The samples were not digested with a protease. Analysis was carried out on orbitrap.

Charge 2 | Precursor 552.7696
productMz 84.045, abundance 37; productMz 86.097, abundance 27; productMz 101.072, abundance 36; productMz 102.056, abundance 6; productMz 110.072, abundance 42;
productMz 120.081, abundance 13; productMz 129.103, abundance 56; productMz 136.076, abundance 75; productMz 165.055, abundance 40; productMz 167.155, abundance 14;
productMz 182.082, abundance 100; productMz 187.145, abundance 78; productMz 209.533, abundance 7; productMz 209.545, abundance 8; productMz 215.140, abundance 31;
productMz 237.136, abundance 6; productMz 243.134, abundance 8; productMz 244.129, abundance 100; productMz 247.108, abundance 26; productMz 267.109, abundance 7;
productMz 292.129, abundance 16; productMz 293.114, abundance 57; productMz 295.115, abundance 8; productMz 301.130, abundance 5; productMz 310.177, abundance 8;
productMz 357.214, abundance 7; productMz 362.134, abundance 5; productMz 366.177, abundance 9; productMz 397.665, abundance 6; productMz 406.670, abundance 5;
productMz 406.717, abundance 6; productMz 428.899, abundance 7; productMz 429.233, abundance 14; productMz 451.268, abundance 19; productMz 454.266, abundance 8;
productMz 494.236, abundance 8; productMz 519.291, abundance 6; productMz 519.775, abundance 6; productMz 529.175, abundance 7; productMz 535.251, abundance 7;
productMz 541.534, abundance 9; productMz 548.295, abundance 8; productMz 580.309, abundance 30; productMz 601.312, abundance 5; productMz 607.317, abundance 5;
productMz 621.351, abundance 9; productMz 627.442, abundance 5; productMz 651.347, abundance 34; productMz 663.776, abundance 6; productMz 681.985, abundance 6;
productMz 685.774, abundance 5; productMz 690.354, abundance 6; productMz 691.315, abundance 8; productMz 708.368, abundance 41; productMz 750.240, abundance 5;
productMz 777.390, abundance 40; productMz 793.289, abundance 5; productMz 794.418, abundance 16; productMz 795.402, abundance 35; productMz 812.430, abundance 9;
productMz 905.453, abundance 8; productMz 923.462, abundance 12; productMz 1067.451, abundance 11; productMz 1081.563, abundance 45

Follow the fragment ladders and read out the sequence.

Given a precursor m/z of 552.7696 and a charge of 2+, the neutral mass equals 1103.525 Da.

b series, read from the N-terminus, beginning at a proton (1.007):
b2 215.140: +214.133 = maybe L/I + T; order not shown
b4 451.268: +236.128 = maybe H + V; order not shown
b5 580.309: +129.041 = E
b6 651.347: +71.038 = A
b7 708.368: +57.021 = G
b8 795.402: +87.034 = S
b9 923.462: +128.060 = Q
MH+ less water exceeds the last b ion by 163.06, corresponding to Y

From these steps alone: <214.133><236.128>EAGSQY.

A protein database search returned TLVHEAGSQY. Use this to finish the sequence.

214.133 = TL (calculated 214.132)
236.128 = VH (calculated 236.127)
The peptide's calculated mass is 1103.525 Da.

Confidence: firm, 99%
Fragment annotation:
- y1, 182.082
- a2, 187.145
- Y immonium, 136.076
- y2-NH3, 293.114
- H immonium, 110.072
- b7, 708.368
- b8-H2O, 777.390
- E-H2O immonium, 84.045
- Q immonium, 101.072
- b8, 795.402
- b6, 651.347
- b2, 215.140
- b5, 580.309
- L/I immonium, 86.097
- b4, 451.268
- y2-H2O, 292.129
- b9, 923.462
- VHE internal, 366.177
- b9-H2O, 905.453
- HE internal, 267.109
- b7-H2O, 690.354
- E immonium, 102.056
- VH internal, 237.136